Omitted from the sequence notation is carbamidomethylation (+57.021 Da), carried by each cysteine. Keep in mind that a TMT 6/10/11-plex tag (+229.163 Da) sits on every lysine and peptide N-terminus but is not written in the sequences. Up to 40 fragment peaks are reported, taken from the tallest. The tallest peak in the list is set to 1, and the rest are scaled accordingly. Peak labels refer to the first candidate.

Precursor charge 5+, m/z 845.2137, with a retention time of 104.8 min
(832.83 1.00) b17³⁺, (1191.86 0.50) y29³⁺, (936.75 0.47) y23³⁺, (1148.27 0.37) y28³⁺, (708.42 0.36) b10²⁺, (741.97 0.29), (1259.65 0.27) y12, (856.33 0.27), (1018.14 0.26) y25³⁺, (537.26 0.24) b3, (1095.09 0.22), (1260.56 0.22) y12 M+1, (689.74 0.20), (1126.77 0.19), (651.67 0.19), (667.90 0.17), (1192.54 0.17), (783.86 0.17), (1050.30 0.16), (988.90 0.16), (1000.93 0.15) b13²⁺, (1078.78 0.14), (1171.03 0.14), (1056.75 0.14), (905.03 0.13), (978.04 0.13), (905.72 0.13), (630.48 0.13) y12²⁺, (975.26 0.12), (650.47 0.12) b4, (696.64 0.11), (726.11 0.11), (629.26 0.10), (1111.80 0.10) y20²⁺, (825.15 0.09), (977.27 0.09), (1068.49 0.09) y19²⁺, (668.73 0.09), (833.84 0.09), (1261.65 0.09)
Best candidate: AVHIMCDDEDIKDSPYM[Oxidation]AFIHPATGGYNPDLVR (confidence 95%)
Chemical formula: C180[13C]8H287N45[15N]2O57S3
Theoretical neutral mass: 4221.0375 Da
Error: -1.3 ppm
Backbone bonds with an ion: 9 of 32
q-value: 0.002
Taxon: Homo sapiens
Termini: one end was not made by the enzyme
Residues the ladder does not order: A1-H3, C6-D8, E9-D10, I11-D13, P15-M17, A18-H21, P22-R33

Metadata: The biological source of the sample is Homo sapiens. Conditions of this sample: fraction: 5. Peptides were generated by digestion with trypsin. The instrument was Orbitrap Fusion Lumos, and the fragmentation method was CID. Low-resolution MS/MS; allow 0.5 m/z on fragment masses.